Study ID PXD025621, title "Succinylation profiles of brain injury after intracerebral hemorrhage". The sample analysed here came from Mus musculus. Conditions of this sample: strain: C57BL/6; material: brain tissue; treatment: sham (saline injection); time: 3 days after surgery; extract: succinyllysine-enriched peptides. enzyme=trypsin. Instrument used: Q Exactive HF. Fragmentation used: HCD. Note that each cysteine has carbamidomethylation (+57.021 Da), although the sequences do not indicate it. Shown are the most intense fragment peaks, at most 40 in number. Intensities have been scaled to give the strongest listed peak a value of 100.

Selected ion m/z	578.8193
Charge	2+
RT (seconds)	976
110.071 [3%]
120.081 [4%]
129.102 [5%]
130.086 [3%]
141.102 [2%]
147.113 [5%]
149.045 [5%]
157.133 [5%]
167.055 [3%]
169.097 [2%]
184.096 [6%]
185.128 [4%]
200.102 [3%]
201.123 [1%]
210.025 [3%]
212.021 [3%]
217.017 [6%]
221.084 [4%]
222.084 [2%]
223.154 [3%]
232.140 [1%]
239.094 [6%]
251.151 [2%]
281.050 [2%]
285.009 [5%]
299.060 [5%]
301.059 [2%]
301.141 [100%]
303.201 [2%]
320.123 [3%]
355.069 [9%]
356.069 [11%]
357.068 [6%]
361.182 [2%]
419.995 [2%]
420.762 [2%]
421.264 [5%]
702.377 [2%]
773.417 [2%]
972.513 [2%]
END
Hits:
1. ALAQALK[Succinyl]EGR - 90%
Formula: C49H85N15O17; Theoretical neutral mass: 1155.6248 Da; Error: -0.6 ppm; Share of listed intensity explained: 7%; Backbone bonds with an ion: 5 of 9; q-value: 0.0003
Annotation:
y2 +GR	232.140
y3 +E	361.182
y5 +LK[Succinyl]	702.377
y6 +A	773.417
y8 +AQ	972.513
b2 +AL	185.128
a2	157.133